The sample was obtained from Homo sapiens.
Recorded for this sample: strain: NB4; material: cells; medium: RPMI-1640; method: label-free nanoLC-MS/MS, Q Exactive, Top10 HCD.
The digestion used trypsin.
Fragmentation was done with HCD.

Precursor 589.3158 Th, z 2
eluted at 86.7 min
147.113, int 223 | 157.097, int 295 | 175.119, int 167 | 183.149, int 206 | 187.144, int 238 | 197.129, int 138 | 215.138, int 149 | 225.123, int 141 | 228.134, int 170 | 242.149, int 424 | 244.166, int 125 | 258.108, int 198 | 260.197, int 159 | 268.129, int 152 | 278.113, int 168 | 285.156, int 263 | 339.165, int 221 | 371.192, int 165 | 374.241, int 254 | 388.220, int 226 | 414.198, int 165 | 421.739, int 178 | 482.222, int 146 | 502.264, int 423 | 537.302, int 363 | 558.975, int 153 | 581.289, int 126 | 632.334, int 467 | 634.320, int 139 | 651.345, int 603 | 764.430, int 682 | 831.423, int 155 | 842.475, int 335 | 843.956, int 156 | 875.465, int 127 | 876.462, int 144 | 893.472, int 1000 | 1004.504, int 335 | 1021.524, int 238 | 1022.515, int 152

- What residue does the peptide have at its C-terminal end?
  K = lysine.

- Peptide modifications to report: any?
  Reportable modification: yes; carbamylation on the N-terminus.

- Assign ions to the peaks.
  y1+ (147.113) | y2+ (260.197) | y3+ (374.241) | y4+ (537.302) | y5+ (651.345) | y6+ (764.430) | y7+ (893.472) | y8+ (1021.524) | b1+ (157.097) | b2+ (285.156) | b3+ (414.198) | y5-NH3+ (634.320) | y7-H2O+ (875.465) | y8-NH3+ (1004.504) | y8-H2O++ (502.264) | b2-NH3+ (268.129) | int. LN (228.134) | int. QE (258.108) | int. NY (278.113) | int. QEL (371.192)

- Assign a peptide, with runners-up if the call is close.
  1) [Carbamyl]-LQELNYNLK	confident

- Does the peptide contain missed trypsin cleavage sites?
  None.

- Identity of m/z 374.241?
  Ion y3+ is the peak at m/z 374.241: the last 3 residues (NLK), charge 1+.

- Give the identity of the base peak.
  Ion: y7+. m/z: 893.472. Corresponds to the last 7 residues (ELNYNLK), charge 1+.

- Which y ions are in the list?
  y1, y2, y3, y4, y5, y6, y7 and y8.